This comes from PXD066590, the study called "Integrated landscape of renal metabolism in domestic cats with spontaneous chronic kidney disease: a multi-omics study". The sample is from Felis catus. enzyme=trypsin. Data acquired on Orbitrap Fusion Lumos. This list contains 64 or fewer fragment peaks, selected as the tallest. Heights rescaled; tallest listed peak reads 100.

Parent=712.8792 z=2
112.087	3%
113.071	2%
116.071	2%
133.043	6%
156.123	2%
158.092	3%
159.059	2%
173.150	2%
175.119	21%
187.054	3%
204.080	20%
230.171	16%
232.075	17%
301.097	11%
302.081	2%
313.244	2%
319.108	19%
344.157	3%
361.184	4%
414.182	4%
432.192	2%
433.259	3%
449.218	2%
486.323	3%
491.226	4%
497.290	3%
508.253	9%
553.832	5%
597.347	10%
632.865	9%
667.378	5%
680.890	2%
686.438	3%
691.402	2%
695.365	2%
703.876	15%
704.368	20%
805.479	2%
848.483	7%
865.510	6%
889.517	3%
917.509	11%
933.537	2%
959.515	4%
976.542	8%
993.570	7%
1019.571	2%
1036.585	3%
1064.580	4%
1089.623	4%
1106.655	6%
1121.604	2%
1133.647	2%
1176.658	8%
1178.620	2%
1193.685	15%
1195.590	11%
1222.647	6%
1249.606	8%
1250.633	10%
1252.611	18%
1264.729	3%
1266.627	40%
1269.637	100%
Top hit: C[Carbamidomethyl]ASLQK[TMT6plex]FGER (toss-up) or C[Carbamidomethyl]ASIQK[TMT6plex]FGER (toss-up)
These differ only by I and L, which have the same mass.
Observed mass: 1423.744 Da
Identified fragments under the best match: 175.119 y1 | 361.184 y3 | 508.253 y4 | 865.510 y5 | 433.259 y5 2+ | 993.570 y6 | 497.290 y6 2+ | 1106.655 y7 | 553.832 y7 2+ | 1193.685 y8 | 597.347 y8 2+ | 1264.729 y9 | 632.865 y9 2+ | 232.075 b2 | 319.108 b3 | 432.192 b4 | 917.509 b6 | 1064.580 b7 | 1121.604 b8 | 1250.633 b9 | 158.092 y1-NH3 | 344.157 y3-NH3 | 491.226 y4-NH3 | 848.483 y5-NH3 | 976.542 y6-NH3 | 1089.623 y7-NH3 | 1176.658 y8-NH3 | 301.097 b3-H2O | 414.182 b4-H2O | 133.043 a1 | 204.080 a2 | 889.517 a6 | 1036.585 a7 | 1222.647 a9 | 703.876 p-H2O 2+ | 704.368 p-NH3 2+ | 486.323 internal-QK[TMT6plex] | 686.438 internal-SLQK[TMT6plex] | 691.402 internal-K[TMT6plex]FGE | 112.087 immonium R-NH3 | 230.171 whole tag